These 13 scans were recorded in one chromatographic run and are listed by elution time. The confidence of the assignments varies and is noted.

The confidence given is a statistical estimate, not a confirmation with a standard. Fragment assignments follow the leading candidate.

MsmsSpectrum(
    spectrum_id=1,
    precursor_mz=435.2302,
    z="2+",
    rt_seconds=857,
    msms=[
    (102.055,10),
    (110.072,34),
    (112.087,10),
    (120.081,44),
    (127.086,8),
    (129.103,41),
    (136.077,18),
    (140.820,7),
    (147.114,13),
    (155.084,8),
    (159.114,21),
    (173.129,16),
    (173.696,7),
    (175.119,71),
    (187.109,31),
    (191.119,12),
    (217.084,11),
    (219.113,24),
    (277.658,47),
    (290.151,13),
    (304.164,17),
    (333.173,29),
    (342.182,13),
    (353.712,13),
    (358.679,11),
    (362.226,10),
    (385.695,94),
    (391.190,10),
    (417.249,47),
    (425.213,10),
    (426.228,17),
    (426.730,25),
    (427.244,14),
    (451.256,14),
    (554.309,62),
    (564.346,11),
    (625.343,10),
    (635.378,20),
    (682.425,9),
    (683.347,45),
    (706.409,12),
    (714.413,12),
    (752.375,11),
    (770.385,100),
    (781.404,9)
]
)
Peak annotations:
m/z 102.055: imm E
m/z 110.072: imm H
m/z 112.087: imm R-NH3
m/z 159.114: a_2
m/z 175.119: y_1
m/z 187.109: b_2
m/z 217.084: SE internal
m/z 277.658: y_4^2+
m/z 304.164: y_2
m/z 333.173: y_5-H2O^2+
m/z 342.182: y_5^2+
m/z 385.695: y_6^2+
m/z 417.249: y_3
m/z 426.228: prec-H2O^2+
m/z 554.309: y_4
m/z 683.347: y_5
m/z 752.375: y_6-H2O
m/z 770.385: y_6
Match: VSEHLER
Confidence: firm, 99%
Alternative assignments: -
Modified residues: none
Termini: one end was not made by the enzyme

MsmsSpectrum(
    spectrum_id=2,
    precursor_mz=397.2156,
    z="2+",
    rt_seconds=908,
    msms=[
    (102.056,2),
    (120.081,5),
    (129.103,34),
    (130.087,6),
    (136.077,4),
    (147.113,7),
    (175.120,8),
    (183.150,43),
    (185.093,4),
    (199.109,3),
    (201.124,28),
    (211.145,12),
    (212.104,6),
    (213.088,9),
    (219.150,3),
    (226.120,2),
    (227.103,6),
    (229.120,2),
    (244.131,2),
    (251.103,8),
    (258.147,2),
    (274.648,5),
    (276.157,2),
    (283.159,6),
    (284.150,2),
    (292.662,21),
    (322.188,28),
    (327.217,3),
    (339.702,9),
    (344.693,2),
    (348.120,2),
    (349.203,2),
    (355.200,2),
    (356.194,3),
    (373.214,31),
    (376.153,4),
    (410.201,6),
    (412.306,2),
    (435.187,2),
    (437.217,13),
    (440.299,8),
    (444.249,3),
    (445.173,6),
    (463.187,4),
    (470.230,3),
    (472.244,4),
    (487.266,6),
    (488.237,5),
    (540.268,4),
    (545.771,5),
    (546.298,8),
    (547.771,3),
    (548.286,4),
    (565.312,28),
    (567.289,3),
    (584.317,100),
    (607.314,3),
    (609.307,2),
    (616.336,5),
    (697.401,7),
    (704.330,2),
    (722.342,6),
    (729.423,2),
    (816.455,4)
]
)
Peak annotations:
m/z 120.081: imm F
m/z 175.120: y_1
m/z 258.147: b_3
m/z 322.188: y_2
m/z 344.693: y_6-H2O^2+
m/z 437.217: y_3
m/z 444.249: a_5
m/z 472.244: b_5
Match: SVAVDFR
Confidence: tentative, 60%
Alternative assignments: -

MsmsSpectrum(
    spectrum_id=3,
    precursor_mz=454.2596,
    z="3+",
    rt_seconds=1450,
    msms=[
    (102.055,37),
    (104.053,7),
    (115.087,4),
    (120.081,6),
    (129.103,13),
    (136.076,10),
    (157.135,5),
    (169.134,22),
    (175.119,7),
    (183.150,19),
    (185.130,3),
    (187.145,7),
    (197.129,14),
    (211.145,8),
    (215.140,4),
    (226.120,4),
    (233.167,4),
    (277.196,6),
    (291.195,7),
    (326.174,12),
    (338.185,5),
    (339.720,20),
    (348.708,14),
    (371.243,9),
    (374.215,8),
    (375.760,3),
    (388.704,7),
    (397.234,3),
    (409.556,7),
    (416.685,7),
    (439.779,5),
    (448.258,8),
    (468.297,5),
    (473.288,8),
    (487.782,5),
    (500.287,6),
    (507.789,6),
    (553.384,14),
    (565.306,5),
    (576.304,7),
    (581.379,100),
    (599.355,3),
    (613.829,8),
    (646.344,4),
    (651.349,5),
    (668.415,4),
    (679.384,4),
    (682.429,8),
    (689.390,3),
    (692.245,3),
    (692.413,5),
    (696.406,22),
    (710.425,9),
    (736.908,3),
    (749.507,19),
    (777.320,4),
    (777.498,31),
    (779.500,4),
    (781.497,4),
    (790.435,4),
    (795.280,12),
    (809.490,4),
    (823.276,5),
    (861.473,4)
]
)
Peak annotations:
m/z 129.103: y_1-H2O
m/z 487.782: y_9^2+
m/z 576.304: y_5
m/z 689.390: y_6
m/z 790.435: y_7
m/z 861.473: y_8
Match: NGTILATIADKDK isolated at M+1
Confidence: fair, 70%
Alternative assignments: -

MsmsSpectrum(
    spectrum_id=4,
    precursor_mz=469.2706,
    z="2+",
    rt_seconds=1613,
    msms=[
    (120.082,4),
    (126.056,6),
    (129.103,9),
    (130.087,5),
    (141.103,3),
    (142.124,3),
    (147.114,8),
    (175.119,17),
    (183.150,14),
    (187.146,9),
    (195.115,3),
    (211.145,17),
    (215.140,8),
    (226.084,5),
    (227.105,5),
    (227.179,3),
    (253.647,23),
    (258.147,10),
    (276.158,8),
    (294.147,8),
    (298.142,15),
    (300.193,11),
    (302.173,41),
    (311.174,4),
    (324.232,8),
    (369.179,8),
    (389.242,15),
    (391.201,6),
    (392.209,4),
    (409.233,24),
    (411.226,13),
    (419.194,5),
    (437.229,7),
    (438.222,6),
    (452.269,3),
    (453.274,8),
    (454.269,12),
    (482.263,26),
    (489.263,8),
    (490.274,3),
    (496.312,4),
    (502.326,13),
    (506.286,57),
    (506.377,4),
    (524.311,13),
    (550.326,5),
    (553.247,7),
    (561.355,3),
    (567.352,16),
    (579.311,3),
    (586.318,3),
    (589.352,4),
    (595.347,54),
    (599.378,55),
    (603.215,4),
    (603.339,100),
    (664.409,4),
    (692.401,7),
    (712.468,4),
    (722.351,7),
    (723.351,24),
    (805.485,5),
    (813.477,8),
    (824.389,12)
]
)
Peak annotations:
m/z 129.103: y_1-H2O
m/z 130.087: y_1-NH3
m/z 147.114: y_1
m/z 226.084: b_2
m/z 258.147: y_2-H2O
m/z 276.158: y_2
m/z 300.193: y_5^2+
m/z 311.174: a_3
m/z 389.242: y_3
m/z 419.194: b_4-NH3
m/z 502.326: y_4
m/z 599.378: y_5
m/z 712.468: y_6
Match: (-18.01)-ENLPLLEK
Confidence: tentative, 40%
Alternative assignments: -

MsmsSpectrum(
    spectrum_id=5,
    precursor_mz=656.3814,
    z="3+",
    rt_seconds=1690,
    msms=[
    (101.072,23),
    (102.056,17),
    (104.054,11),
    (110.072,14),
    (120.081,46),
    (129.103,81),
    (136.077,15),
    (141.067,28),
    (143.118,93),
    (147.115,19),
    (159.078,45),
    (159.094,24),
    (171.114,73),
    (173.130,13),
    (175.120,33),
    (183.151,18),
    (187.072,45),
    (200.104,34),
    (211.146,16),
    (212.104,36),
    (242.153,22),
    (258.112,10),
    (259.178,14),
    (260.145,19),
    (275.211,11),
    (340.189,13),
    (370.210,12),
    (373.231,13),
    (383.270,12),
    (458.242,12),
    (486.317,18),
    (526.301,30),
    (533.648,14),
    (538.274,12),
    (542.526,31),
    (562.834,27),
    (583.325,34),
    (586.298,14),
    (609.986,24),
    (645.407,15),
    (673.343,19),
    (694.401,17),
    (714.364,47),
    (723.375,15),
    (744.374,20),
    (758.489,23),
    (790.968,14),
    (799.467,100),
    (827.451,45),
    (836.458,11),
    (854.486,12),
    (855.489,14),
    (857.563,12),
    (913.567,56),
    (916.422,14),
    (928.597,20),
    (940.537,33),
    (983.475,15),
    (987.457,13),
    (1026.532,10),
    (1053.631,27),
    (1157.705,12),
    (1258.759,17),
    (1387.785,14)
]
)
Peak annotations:
m/z 101.072: imm Q
m/z 102.056: imm E
m/z 129.103: y_1-H2O
m/z 143.118: a_2
m/z 147.115: y_1
m/z 171.114: b_2
m/z 242.153: b_3
m/z 275.211: y_2
m/z 340.189: PLE internal
m/z 370.210: b_4
m/z 645.407: y_5
m/z 694.401: y_12^2+
m/z 758.489: y_6
m/z 790.968: y_14-NH3^2+
m/z 799.467: y_14^2+
m/z 854.486: y_15-H2O^2+
m/z 857.563: y_7
m/z 928.597: y_8
m/z 1157.705: y_10
m/z 1258.759: y_11
m/z 1387.785: y_12
Match: AVAQPLETTQAVIELQKK
Confidence: firm, 99%
Alternative assignments: -
Modified residues: none
Termini: one end was not made by the enzyme

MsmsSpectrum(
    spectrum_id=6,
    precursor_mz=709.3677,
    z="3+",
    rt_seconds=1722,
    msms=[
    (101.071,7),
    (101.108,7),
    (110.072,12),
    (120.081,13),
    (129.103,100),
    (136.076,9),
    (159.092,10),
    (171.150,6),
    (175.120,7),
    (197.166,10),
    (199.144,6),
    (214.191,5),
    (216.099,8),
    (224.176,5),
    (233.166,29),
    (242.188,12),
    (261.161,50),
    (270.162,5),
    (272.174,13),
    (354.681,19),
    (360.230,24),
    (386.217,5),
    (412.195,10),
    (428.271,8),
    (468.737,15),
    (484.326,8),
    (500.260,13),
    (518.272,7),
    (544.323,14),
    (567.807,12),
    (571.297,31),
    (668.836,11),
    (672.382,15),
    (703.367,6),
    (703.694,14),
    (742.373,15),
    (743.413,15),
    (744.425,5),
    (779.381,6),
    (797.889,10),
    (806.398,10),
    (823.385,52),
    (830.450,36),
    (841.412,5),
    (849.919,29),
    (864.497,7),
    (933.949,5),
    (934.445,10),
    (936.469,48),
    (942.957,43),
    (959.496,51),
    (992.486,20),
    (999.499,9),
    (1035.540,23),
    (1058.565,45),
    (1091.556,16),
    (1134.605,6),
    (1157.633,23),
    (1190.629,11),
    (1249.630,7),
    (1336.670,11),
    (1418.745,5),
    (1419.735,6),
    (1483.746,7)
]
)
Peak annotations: no assignments
Match: unassigned

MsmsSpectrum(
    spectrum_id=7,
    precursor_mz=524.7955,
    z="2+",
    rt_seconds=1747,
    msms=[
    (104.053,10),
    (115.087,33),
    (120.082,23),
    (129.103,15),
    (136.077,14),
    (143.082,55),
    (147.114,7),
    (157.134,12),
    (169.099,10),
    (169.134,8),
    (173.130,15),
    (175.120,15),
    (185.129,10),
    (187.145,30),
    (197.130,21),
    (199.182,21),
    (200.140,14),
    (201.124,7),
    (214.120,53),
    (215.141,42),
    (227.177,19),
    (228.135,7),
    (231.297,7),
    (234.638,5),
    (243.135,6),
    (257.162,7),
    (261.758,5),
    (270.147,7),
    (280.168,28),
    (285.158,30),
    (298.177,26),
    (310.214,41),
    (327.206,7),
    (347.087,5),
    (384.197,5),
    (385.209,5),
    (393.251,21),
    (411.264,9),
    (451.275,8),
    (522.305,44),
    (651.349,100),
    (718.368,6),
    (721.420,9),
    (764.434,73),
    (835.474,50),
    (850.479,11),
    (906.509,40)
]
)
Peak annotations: no assignments
Match: unidentified

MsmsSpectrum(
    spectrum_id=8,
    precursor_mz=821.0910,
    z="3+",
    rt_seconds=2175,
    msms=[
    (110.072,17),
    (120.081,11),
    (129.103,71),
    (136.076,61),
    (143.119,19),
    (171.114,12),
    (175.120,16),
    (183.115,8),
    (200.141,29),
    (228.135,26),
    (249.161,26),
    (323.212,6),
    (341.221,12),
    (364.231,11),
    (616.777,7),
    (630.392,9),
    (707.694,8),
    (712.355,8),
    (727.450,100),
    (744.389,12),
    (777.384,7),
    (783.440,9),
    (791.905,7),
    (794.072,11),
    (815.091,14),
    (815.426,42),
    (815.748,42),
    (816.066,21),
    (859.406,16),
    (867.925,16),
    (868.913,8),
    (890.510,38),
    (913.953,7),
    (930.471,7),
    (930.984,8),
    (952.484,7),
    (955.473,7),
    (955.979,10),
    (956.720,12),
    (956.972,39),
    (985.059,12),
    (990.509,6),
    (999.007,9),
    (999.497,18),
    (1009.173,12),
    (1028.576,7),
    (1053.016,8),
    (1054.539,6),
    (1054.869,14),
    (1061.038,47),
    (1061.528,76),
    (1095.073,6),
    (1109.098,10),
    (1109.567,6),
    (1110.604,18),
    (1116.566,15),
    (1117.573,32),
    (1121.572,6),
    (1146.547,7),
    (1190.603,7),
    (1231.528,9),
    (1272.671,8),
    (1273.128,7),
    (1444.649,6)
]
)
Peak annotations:
m/z 136.076: imm Y
m/z 175.120: y_1
m/z 200.141: a_2
m/z 228.135: b_2
m/z 323.212: b_3-H2O
m/z 341.221: b_3
m/z 364.231: y_7^2+
m/z 630.392: y_6
m/z 707.694: y_18^3+
m/z 727.450: y_7
m/z 777.384: b_13-H2O^2+
m/z 815.091: prec-H2O^3+
m/z 815.426: prec-NH3^3+
m/z 859.406: b_14-NH3^2+
m/z 867.925: b_14^2+
m/z 890.510: y_8
m/z 955.473: y_16^2+
m/z 955.979: y_16^2+ iso1
m/z 956.972: b_16-H2O^2+
m/z 1061.038: y_18^2+
m/z 1117.573: y_19^2+
Match: QVLPNPWDNVEEKYPVGSIVR + a sodium ion in place of a proton (+21.982 Da) (site open)
Confidence: tentative, 40%
Alternative assignments: -

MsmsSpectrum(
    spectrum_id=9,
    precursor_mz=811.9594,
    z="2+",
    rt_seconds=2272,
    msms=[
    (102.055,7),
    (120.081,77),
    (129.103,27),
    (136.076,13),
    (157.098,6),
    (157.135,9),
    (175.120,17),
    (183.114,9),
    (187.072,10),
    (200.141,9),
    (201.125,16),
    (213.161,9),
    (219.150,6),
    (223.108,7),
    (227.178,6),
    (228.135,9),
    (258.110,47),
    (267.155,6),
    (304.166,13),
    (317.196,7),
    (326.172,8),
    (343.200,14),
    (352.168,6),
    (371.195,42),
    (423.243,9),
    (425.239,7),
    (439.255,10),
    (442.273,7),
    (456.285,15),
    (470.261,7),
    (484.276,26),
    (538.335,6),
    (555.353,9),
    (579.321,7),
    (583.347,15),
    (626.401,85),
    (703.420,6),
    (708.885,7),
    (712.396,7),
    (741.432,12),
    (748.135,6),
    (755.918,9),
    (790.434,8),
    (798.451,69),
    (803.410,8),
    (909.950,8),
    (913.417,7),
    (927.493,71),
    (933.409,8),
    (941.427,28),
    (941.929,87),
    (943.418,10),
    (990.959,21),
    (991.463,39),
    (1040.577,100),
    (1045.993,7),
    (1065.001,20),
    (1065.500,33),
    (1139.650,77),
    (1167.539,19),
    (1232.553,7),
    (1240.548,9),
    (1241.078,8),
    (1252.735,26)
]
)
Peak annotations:
m/z 102.055: imm E
m/z 187.072: b_2
m/z 213.161: LV internal
m/z 227.178: LL internal
m/z 258.110: b_3
m/z 317.196: y_3
m/z 343.200: a_4
m/z 371.195: b_4
m/z 425.239: DPVI internal
m/z 456.285: a_5
m/z 484.276: b_5
m/z 555.353: a_6
m/z 583.347: b_6
m/z 626.401: y_6
m/z 741.432: y_7
m/z 798.451: y_8
m/z 927.493: y_9
m/z 1040.577: y_10
m/z 1139.650: y_11
m/z 1252.735: y_12
Match: GEALLVLEGDPVIAGR(+14.02)
Confidence: speculative, 30%
Alternative assignments: GEALLVLEGD(+14.02)PVIAGR - speculative, 5%

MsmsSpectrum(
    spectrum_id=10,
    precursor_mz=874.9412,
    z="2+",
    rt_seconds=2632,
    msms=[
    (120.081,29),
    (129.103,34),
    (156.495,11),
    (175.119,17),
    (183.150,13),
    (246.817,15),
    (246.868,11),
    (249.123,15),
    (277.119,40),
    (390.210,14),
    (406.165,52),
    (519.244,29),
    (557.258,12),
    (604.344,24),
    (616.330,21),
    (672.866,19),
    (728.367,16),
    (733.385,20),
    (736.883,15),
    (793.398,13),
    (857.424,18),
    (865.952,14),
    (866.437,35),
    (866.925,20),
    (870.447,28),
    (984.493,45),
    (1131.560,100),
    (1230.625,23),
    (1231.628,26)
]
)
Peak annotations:
m/z 120.081: imm F
m/z 175.119: y_1
m/z 249.123: a_2
m/z 277.119: b_2
m/z 390.210: y_3
m/z 406.165: b_3
m/z 519.244: b_4
m/z 604.344: y_5
m/z 728.367: y_12-NH3^2+
m/z 733.385: y_6
m/z 736.883: y_12^2+
m/z 866.437: prec-NH3^2+
m/z 870.447: y_7
m/z 984.493: y_8
m/z 1131.560: y_9
m/z 1230.625: y_10
m/z 1231.628: y_10 iso1
Match: FEELVFNHETLSQR
Confidence: firm, 99%
Alternative assignments: -
Modified residues: none
Termini: one end was not made by the enzyme

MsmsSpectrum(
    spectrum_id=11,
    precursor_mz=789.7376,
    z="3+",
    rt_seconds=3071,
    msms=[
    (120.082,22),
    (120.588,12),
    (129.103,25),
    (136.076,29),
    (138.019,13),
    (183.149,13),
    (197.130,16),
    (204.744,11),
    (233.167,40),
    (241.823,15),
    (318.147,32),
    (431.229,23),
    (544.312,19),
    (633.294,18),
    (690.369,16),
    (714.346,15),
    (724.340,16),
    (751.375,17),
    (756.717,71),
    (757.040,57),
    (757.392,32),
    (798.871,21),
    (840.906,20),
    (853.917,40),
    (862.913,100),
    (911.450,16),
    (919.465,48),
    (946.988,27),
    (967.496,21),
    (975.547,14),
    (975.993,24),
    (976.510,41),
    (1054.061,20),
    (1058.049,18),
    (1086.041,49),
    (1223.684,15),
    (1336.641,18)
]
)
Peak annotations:
m/z 129.103: y_1-H2O
m/z 136.076: imm Y
m/z 197.130: b_2
m/z 318.147: PGY internal
m/z 431.229: PGYI internal
m/z 544.312: PGYIL internal
m/z 690.369: y_7
m/z 756.717: y_22^3+
m/z 853.917: y_17-H2O^2+
m/z 862.913: y_17^2+
m/z 919.465: y_18^2+
m/z 967.496: y_19-NH3^2+
m/z 975.993: y_19^2+
m/z 1086.041: y_21^2+
Match: VPGYILPVDTDGISVLTGWAAGK plus a calcium ion in place of two protons (+37.947 Da), site not determined
Confidence: tentative, 40%
Alternative assignments: -

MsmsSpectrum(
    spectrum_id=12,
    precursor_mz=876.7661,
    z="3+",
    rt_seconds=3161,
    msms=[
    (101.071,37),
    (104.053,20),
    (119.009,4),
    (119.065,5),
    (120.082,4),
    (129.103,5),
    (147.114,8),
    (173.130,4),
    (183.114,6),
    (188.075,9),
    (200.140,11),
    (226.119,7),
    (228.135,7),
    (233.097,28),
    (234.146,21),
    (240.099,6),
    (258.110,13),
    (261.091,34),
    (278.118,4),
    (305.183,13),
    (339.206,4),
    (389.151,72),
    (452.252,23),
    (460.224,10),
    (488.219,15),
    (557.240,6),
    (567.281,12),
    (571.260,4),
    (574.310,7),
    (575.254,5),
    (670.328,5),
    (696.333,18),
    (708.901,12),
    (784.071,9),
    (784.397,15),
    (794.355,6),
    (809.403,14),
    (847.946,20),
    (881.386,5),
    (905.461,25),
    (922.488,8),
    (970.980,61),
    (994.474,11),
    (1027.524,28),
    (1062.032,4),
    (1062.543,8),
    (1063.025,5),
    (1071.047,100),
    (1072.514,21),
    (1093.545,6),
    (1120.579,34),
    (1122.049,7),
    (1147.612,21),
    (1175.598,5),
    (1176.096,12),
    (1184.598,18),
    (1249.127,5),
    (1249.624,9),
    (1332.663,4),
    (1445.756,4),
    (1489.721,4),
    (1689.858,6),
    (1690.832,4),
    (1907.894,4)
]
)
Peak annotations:
m/z 101.071: imm Q
m/z 104.053: imm M
m/z 120.082: imm F
m/z 129.103: y_1-H2O
m/z 147.114: y_1
m/z 233.097: a_2
m/z 261.091: b_2
m/z 389.151: b_3
m/z 452.252: y_8-NH3^2+
m/z 460.224: a_4
m/z 488.219: b_4
m/z 557.240: b_5-H2O
m/z 575.254: b_5
m/z 670.328: b_6-H2O
m/z 1062.032: y_18-NH3^2+
m/z 1062.543: y_18-NH3^2+ iso1
m/z 1175.598: y_20-NH3^2+
m/z 1176.096: y_20-NH3^2+ iso1
Match: MEQVSIMDYDRIPQ(+0.98)IIAEFAEK isolated at M+1
Confidence: tentative, 50%
Alternative assignments: MEQVSIMDYDRIPQIIAEFAEK isolated at M+2 - speculative, 10%

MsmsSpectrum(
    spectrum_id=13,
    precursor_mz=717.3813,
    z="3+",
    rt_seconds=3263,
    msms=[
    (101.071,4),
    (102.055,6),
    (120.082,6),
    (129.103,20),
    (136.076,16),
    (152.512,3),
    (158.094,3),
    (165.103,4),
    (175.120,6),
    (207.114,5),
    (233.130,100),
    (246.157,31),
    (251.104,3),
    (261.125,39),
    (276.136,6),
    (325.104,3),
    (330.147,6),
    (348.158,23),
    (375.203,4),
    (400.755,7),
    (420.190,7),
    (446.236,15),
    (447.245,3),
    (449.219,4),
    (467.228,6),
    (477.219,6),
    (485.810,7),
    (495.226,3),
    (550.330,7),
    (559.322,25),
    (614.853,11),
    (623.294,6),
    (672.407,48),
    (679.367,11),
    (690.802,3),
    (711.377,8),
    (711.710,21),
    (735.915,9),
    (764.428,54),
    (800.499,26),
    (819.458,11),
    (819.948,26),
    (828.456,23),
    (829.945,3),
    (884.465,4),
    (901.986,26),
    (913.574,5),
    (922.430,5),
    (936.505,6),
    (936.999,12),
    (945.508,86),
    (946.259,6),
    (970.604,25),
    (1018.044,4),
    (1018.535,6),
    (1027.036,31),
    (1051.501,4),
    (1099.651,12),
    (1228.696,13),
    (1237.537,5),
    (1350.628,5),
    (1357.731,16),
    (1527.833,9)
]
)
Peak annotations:
m/z 101.071: imm Q
m/z 102.055: imm E
m/z 120.082: imm F
m/z 136.076: imm Y
m/z 158.094: y_1-NH3
m/z 175.120: y_1
m/z 233.130: a_2
m/z 246.157: y_2
m/z 251.104: YS internal
m/z 261.125: b_2
m/z 276.136: FQ internal
m/z 330.147: b_3-H2O
m/z 348.158: b_3
m/z 375.203: y_3
m/z 400.755: y_7^2+
m/z 420.190: SFQG internal
m/z 446.236: y_4
m/z 467.228: a_4
m/z 477.219: b_4-H2O
m/z 485.810: y_9^2+
m/z 495.226: b_4
m/z 550.330: y_10^2+
m/z 559.322: y_5
m/z 614.853: y_11^2+
m/z 623.294: b_5
m/z 672.407: y_6
m/z 679.367: y_12^2+
m/z 711.377: prec-H2O^3+
m/z 711.710: prec-NH3^3+
m/z 735.915: y_13^2+
m/z 764.428: y_14^2+
m/z 800.499: y_7
m/z 819.458: y_15-H2O^2+
m/z 819.948: y_15-NH3^2+
m/z 828.456: y_15^2+
m/z 901.986: y_16^2+
m/z 913.574: y_8
m/z 922.430: b_8
m/z 936.505: y_17-H2O^2+
m/z 936.999: y_17-NH3^2+
m/z 945.508: y_17^2+
m/z 970.604: y_9
m/z 1018.044: y_18-H2O^2+
m/z 1018.535: y_18-NH3^2+
m/z 1027.036: y_18^2+
m/z 1099.651: y_10
m/z 1228.696: y_11
m/z 1237.537: b_11
m/z 1350.628: b_12
m/z 1357.731: y_12
m/z 1527.833: y_14
Match: PYSFQGLEEEGLKLLAEAR
Confidence: firm, 99%
Alternative assignments: -
Modified residues: none
Termini: one end was not made by the enzyme

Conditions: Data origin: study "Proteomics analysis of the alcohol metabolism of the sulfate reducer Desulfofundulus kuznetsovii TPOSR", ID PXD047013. Derived from Desulfofundulus sp. TPOSR. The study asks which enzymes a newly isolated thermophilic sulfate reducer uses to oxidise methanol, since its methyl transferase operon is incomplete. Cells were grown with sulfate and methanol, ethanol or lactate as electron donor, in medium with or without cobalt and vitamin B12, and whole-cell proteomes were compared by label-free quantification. Experimental condition: strain: TPOSR (DSM 110707); genome: GCF_011393055.1; material: cells; treatment: lactate (20 mM) as electron donor; time: mid-exponential phase. The digest was prepared with trypsin. Precursors were fragmented using HCD; instrument: Orbitrap Exploris 480.